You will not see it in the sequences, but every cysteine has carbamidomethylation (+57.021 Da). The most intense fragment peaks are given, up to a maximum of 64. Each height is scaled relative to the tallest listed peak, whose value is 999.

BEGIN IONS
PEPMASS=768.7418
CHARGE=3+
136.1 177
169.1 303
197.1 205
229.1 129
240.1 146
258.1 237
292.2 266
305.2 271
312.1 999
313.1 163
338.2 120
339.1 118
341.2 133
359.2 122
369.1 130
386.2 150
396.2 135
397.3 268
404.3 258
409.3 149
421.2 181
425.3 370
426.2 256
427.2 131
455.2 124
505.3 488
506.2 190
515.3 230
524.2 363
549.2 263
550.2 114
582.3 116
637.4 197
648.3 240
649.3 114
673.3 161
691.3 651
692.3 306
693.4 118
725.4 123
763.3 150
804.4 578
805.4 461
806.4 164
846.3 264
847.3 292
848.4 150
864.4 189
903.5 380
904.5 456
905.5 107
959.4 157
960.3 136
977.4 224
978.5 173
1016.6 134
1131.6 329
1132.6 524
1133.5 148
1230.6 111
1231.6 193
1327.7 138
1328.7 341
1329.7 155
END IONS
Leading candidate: YQEQVDTIPVDIVLWTVGTK, probability 0.99
PTMs: none
Precursor error: -0.6 ppm
Cleavages seen: 16 of 19
Protein: demethylphylloquinone reductase (Tery_3661, Q10YF1)
Stretches of unproven order: Y1-Q2, G18-K20
Marked peaks: 691.3 is y6+, 804.4 is y7+, 505.3 is y5+, 903.5 is y8+, 1131.6 is y10+, 692.3 is y6+ isotope, 847.3 is b7-NH3+, 305.2 is y3+, 292.2 is b2+, 846.3 is b7-H2O+, 549.2 is b4+, 404.3 is y4+, 648.3 is b5+, 977.4 is b8+, 506.2 is y5+ isotope, 864.4 is b7+, 421.2 is b3+, 136.1 is immonium Y, 978.5 is b8+ isotope, 673.3 is y6-H2O+, 959.4 is b8-H2O+, 848.4 is b7-NH3+ isotope, 386.2 is y4-H2O+, 763.3 is b6+, 1327.7 is y12+, 1016.6 is y9+, 550.2 is b4+ isotope, 649.3 is b5+ isotope, 1230.6 is y11+

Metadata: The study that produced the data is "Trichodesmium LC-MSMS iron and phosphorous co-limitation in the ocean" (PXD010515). Organism: Trichodesmium erythraeum IMS101. Sample details: strain: IMS101. Digestion enzyme: trypsin. Instrument | Orbitrap Fusion. Expect fragment mass errors of up to 0.5 m/z.